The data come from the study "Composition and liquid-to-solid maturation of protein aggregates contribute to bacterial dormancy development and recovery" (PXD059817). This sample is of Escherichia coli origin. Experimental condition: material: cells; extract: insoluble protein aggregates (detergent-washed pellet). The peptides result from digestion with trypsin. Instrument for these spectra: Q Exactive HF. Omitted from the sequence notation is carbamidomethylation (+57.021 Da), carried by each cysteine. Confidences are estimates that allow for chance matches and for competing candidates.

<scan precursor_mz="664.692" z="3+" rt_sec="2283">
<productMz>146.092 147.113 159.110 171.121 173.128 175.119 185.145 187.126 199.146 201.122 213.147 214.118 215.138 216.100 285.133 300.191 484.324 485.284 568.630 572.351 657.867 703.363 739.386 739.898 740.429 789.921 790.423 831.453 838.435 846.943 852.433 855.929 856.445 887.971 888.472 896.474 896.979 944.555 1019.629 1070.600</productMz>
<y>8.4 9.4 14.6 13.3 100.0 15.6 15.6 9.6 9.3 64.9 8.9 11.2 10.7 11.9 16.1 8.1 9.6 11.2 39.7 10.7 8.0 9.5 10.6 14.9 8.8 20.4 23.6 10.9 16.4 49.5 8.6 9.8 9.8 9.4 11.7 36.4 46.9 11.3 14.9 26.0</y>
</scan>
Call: SLVNTYQEILKNELAEK 0.99
Formula: C88H146N22O30 | Calculated monoisotopic mass: 1991.0575 Da | Explained intensity: 58% | Bond coverage: 7 of 16 | Residues the ladder does not order: S1-L2, T5-Y6, Q7-L10, N12-E16
Ions assigned: y1+ 147.113; y6+ 703.363; y7+ 831.453; y11++ 657.867; y13++ 789.921; y14++ 846.943; y15++ 896.474; b2+ 201.122; b3+ 300.191; y14-NH3++ 838.435; y15-NH3++ 887.971; a2+ 173.128; internal-VN 214.118; y13++ isotope 790.423; y15-NH3++ isotope 888.472; y15++ isotope 896.979